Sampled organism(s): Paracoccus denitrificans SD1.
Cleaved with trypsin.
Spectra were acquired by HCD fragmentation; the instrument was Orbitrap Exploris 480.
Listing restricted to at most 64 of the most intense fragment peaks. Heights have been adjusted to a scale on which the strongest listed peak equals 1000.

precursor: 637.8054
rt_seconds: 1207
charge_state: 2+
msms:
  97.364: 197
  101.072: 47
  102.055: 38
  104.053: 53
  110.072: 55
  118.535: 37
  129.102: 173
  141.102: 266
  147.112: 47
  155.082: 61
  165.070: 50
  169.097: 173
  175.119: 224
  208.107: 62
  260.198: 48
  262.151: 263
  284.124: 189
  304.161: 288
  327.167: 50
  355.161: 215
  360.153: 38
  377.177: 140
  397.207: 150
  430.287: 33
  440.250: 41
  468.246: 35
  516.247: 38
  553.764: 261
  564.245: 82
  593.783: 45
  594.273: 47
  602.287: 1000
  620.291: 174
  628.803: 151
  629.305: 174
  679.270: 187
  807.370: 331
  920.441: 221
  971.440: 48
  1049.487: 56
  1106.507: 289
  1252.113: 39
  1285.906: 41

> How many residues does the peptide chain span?
Its length is 11 residues.

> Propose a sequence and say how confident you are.
APGEIKDMEER
Probability correct: 0.99

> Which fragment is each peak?
102.055 Imm-E, 104.053 Imm-M, 141.102 a2, 155.082 internal-PG, 169.097 b2, 175.119 y1, 208.107 b3-18, 284.124 internal-PGE, 304.161 y2, 327.167 a4, 355.161 b4, 397.207 internal-PGEI, 440.250 a5, 468.246 b5, 516.247 y8-18^2+, 553.764 y9^2+, 564.245 y4, 593.783 y10-17^2+, 602.287 y10^2+, 628.803 p-18^2+, 629.305 p-18^2+ M+1, 679.270 y5, 807.370 y6, 920.441 y7, 971.440 b9, 1049.487 y8, 1106.507 y9

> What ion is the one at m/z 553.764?
Ion: y9^2+. m/z: 553.764. Corresponds to the last 9 residues (GEIKDMEER), charge 2+.